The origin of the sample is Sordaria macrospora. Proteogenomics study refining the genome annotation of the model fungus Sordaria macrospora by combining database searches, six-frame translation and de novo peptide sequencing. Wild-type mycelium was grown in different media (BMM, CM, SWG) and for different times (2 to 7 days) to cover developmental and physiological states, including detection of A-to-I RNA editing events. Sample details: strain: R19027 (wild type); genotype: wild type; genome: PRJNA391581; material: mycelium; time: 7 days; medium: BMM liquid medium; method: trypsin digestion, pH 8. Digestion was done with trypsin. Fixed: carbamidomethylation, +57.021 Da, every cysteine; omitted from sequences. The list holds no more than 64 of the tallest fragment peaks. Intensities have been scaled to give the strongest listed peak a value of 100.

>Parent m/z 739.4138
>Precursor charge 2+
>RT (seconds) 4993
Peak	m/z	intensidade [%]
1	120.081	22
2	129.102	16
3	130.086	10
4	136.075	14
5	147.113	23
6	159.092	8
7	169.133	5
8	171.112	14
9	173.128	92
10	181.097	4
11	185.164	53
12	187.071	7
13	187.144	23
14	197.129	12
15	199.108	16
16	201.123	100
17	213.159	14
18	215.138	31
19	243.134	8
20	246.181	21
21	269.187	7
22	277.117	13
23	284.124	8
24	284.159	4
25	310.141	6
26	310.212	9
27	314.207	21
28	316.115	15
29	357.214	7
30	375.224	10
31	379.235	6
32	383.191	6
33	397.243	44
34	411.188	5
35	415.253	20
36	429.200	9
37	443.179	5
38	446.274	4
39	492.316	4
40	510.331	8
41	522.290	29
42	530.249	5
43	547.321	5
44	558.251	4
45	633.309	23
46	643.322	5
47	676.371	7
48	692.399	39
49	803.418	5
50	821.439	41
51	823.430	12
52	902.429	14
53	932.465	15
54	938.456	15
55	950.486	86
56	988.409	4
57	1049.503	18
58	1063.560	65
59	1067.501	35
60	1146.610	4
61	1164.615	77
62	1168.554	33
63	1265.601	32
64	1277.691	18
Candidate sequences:
- SLLTIEEGIFEVK, 99%
Modified residues: none | Calculated monoisotopic mass: 1476.8076 Da | Precursor mass error: +3.7 ppm | Matched intensity: 70% | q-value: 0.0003 | Protein match: Heat shock protein 70 (SMACR_08900, A0A8S8ZGZ7) | Taxon: Sordaria macrospora | Specificity: one end was not made by the enzyme
Annotation:
* 120.081 = imm F
* 129.102 = y(1)-H2O
* 130.086 = y(1)-NH3
* 147.113 = y(1)
* 171.112 = GI internal
* 173.128 = a(2)
* 187.071 = EG internal
* 187.144 = LT-CO internal
* 197.129 = LT-H2O internal
* 201.123 = b(2)
* 215.138 = LT internal
* 243.134 = IE internal
* 246.181 = y(2)
* 277.117 = FE internal
* 314.207 = b(3)
* 316.115 = EEG internal
* 357.214 = y(3)-H2O
* 375.224 = y(3)
* 397.243 = b(4)-H2O
* 415.253 = b(4)
* 429.200 = IEEG internal
* 510.331 = b(5)-H2O
* 522.290 = y(4)
* 692.399 = y(6)
* 803.418 = y(7)-H2O
* 821.439 = y(7)
* 932.465 = y(8)-H2O
* 950.486 = y(8)
* 1063.560 = y(9)
* 1146.610 = y(10)-H2O
* 1164.615 = y(10)
* 1277.691 = y(11)